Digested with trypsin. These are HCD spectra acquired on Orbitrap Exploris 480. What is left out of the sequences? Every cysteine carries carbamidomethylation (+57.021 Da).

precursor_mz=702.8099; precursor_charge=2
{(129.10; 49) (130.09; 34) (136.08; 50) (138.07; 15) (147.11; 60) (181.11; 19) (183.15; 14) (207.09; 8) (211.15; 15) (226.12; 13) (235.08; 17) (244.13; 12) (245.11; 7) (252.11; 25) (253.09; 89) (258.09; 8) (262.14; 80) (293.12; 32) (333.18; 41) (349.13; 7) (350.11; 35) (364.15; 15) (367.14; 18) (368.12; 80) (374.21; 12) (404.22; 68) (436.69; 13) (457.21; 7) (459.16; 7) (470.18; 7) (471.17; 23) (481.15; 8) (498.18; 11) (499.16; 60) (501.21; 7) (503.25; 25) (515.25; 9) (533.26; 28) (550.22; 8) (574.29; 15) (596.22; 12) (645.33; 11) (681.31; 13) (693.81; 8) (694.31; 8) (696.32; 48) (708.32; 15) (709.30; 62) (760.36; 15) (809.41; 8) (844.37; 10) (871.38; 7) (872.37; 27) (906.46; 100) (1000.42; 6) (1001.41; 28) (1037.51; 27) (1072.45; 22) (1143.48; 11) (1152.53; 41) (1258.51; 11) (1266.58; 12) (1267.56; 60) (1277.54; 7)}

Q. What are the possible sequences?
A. HN[+0.9840]DMPIYEAADK
Posterior probability: 0.99

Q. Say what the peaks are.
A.
m/z 906.46: y8+
m/z 253.09: b2+
m/z 262.14: y2+
m/z 368.12: b3+
m/z 404.22: y4+
m/z 709.30: b6+
m/z 147.11: y1+
m/z 499.16: b4+
m/z 1267.56: y11+
m/z 136.08: imm(Y)
m/z 129.10: y1-H2O+
m/z 696.32: y6+
m/z 1152.53: y10+
m/z 333.18: y3+
m/z 350.11: b3-H2O+
m/z 130.09: y1-NH3+
m/z 293.12: YE internal
m/z 533.26: y5+
m/z 1001.41: b8+
m/z 872.37: b7+
m/z 1037.51: y9+
m/z 503.25: PIYE internal
m/z 471.17: a4+
m/z 1072.45: b9+
m/z 235.08: b2-H2O+
m/z 364.15: YEA internal
m/z 211.15: PI internal
m/z 574.29: PIYEA internal
m/z 183.15: PI-CO internal
m/z 681.31: a6+
m/z 436.69: b7++
m/z 244.13: y2-H2O+
m/z 374.21: PIY internal
m/z 596.22: b5+
m/z 645.33: PIYEAA internal
m/z 1258.51: b11+
m/z 1143.48: b10+
m/z 844.37: a7+
m/z 515.25: y5-H2O+
m/z 693.81: precursor-H2O++
m/z 694.31: precursor-H2O++ 13C
m/z 809.41: y7+
m/z 481.15: b4-H2O+
m/z 501.21: b8++
m/z 245.11: y2-NH3+
m/z 457.21: DMPI internal
m/z 459.16: N[+0.9840]DMP internal

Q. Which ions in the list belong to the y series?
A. y1, y2, y3, y4, y5, y6, y7, y8, y9, y10 and y11.

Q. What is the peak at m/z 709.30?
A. m/z 709.30 is due to b6+, that is, the first 6 residues (HNDMPI), charge 1+.

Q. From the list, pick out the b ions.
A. b2, b3, b4, b5, b6, b7, b8, b9, b10 and b11.